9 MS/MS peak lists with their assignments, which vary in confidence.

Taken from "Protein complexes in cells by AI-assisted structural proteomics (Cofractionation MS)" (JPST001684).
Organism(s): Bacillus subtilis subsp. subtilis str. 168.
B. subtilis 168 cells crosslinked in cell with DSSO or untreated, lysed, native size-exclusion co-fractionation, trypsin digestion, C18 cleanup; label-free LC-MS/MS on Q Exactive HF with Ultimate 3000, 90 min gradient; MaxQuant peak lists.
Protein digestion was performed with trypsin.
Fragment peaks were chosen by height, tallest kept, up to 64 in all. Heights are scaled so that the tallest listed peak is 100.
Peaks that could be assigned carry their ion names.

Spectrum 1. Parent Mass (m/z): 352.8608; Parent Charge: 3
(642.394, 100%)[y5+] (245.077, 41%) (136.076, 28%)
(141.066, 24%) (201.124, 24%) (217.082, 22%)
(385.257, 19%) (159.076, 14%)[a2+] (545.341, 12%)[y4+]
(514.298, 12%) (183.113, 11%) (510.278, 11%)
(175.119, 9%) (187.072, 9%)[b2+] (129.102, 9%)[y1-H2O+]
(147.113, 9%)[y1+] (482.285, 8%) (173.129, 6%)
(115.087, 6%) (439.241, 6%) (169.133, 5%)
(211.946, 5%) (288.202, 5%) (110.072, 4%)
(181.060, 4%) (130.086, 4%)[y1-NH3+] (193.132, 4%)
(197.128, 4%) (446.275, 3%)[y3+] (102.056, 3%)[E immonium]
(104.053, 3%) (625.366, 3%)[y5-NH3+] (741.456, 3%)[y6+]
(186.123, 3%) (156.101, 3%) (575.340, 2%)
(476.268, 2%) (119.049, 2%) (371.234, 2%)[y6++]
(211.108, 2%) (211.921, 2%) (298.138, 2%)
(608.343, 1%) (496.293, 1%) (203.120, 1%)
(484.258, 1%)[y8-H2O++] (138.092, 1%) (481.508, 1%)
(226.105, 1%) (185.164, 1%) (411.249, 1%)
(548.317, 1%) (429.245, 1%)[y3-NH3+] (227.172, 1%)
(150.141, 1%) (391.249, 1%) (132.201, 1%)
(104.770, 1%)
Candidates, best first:
  ADEVPVRE[+14.0157]K	weak
  ADEVPVR[+14.0157]EK	weak
The site of the modification is ambiguous.
Organism: Bacillus subtilis

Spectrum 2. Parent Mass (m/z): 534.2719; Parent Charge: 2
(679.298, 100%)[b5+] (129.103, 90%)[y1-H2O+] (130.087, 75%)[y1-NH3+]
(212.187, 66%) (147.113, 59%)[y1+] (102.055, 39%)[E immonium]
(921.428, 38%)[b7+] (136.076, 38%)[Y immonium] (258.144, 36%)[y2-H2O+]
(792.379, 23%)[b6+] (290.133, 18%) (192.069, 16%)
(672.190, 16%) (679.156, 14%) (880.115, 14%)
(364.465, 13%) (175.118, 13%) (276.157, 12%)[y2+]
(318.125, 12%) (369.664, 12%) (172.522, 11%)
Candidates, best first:
  YTRE[+14.0157]DIEK	very weak
  YTR[+14.0157]EDIEK	very weak
  YTRED[+14.0157]IEK	very weak
The site of the modification is ambiguous.

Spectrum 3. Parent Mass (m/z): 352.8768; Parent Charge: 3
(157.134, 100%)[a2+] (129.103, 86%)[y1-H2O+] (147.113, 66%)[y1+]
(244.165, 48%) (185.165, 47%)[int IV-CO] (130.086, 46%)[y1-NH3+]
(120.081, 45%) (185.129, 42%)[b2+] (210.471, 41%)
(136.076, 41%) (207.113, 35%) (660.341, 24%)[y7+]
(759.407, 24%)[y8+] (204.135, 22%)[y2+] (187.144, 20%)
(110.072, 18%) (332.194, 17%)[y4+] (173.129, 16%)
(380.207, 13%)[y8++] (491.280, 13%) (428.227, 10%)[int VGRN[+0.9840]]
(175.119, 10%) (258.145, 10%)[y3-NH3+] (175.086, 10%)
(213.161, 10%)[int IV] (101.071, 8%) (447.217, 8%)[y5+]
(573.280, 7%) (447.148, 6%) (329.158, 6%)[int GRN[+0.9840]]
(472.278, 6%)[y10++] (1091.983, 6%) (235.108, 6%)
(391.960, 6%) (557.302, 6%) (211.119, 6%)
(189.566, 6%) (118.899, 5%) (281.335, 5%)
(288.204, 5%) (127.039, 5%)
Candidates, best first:
  IAIVGRN[+0.9840]GAGK	very strong
Formula: C45H81N15O14; Error: -0.2 ppm; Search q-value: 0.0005; Organism: Bacillus subtilis

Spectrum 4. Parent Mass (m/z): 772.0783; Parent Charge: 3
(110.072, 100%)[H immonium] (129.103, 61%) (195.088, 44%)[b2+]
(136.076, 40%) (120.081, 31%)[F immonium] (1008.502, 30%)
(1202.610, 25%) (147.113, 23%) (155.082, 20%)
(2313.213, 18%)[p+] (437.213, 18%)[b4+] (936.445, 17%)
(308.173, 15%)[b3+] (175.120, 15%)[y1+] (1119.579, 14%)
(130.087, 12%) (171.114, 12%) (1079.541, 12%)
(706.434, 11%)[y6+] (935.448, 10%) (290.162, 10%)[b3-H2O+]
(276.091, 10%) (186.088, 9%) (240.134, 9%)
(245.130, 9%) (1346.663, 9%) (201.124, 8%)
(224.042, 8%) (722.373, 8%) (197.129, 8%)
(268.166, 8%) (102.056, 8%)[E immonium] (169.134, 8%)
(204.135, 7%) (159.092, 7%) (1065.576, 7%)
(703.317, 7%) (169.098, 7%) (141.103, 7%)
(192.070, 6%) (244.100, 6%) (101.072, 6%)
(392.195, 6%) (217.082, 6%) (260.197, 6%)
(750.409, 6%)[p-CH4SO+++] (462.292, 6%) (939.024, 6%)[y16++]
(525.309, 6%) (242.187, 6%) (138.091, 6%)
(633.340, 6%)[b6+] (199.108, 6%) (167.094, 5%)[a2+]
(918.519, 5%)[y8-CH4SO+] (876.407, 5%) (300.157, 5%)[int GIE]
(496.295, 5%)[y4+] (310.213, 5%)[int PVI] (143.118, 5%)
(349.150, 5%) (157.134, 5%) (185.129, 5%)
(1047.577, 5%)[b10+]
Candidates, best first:
  HGIEPVITLSHFEM[+15.9949]PLHLAR selected as M+1	moderate

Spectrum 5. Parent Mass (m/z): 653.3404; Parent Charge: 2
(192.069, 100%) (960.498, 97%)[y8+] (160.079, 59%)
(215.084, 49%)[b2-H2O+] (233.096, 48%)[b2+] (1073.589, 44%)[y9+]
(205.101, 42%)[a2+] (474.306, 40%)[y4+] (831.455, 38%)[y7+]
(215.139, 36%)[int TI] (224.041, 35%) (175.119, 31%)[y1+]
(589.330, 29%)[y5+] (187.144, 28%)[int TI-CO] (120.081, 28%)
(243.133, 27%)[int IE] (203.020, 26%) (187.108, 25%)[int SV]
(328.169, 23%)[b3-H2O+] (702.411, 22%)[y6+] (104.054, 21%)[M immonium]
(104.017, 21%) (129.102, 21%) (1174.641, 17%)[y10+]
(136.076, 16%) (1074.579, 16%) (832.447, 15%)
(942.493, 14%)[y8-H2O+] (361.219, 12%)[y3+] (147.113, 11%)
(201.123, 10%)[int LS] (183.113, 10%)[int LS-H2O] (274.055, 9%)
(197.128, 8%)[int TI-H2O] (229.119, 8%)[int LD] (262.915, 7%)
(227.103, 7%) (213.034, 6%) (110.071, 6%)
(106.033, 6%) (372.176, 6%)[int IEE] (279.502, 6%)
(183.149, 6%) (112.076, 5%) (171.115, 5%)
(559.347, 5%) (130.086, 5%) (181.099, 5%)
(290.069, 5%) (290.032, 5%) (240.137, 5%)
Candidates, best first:
  MTIEELDLSVR	very strong
Formula: C55H96N14O20S; Error: +1.3 ppm; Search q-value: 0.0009; Organism: Bacillus subtilis

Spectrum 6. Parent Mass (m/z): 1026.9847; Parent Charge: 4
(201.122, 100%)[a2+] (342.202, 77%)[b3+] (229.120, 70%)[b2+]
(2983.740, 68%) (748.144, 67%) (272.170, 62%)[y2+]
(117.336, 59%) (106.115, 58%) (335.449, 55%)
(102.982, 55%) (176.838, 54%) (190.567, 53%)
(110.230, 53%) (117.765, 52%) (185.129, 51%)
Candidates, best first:
  DLISSLM[+15.9949]NSESAEEEETVQPEVTYEQPKEPVTPEPR selected as M+1	weak

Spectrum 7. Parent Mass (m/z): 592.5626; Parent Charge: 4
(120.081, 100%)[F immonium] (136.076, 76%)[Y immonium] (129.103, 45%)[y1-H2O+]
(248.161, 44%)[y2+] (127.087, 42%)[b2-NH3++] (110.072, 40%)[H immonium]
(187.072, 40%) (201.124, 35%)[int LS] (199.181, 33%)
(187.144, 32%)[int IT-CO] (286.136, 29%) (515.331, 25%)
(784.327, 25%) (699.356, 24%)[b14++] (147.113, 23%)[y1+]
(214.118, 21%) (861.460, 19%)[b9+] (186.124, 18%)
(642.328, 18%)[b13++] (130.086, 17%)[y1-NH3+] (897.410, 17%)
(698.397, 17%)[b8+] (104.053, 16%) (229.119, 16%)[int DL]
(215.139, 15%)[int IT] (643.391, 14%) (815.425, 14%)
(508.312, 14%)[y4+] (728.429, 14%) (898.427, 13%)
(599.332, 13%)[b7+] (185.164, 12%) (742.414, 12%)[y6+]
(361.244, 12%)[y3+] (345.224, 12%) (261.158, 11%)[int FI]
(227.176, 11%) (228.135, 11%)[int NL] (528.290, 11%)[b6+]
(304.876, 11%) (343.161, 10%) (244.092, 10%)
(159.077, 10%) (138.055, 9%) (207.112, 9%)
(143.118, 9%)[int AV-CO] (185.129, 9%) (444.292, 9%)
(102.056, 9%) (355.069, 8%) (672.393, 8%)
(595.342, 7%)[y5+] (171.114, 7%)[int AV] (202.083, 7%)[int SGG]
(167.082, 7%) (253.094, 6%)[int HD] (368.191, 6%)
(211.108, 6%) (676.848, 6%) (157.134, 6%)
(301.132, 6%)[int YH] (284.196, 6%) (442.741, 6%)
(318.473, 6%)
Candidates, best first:
  RLSGGGAVYHDLGNLNFSFITK selected as M+1	very strong
Formula: C107H164N30O31; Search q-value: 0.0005; Organism: Bacillus subtilis

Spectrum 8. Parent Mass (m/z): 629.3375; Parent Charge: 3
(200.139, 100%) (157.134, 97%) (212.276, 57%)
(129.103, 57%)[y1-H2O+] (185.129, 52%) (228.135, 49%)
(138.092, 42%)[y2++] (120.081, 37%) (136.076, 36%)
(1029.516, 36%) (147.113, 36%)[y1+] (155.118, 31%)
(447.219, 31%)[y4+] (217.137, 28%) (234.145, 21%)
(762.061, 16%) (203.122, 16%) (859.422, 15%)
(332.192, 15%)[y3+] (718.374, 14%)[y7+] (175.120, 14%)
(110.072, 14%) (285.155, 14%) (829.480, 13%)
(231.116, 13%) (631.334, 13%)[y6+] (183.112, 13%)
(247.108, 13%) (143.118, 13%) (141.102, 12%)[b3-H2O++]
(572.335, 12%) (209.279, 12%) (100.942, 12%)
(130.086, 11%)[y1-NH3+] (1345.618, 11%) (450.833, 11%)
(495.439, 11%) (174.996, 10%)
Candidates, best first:
  KGLAVEANASNISALN[+0.9840]GQK	strong
Formula: C79H136N24O29; Error: +0.1 ppm; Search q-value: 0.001; Organism: Bacillus subtilis

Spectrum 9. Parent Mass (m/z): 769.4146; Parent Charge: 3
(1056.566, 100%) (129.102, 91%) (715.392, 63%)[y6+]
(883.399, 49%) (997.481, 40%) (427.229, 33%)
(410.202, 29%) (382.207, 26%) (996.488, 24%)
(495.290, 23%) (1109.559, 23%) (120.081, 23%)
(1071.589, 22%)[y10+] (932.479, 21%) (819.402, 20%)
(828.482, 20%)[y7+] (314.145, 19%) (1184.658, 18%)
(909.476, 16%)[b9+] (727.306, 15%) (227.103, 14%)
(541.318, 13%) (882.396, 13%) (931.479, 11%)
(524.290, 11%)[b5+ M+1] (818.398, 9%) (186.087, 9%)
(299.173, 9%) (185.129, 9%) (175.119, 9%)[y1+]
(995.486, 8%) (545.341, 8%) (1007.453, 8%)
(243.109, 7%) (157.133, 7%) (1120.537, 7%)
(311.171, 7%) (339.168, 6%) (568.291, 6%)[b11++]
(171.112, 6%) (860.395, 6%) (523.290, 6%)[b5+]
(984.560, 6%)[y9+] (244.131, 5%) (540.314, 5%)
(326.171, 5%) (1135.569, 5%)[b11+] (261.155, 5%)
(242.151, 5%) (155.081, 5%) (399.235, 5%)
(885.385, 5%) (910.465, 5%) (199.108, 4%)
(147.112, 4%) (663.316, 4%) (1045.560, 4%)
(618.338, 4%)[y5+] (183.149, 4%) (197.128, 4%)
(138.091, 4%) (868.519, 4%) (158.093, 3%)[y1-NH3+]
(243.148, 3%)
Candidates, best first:
  KVGHTGTLDPEVSGVLPIC[+71.0371]VGR selected as M+1	strong
Organism: Bacillus subtilis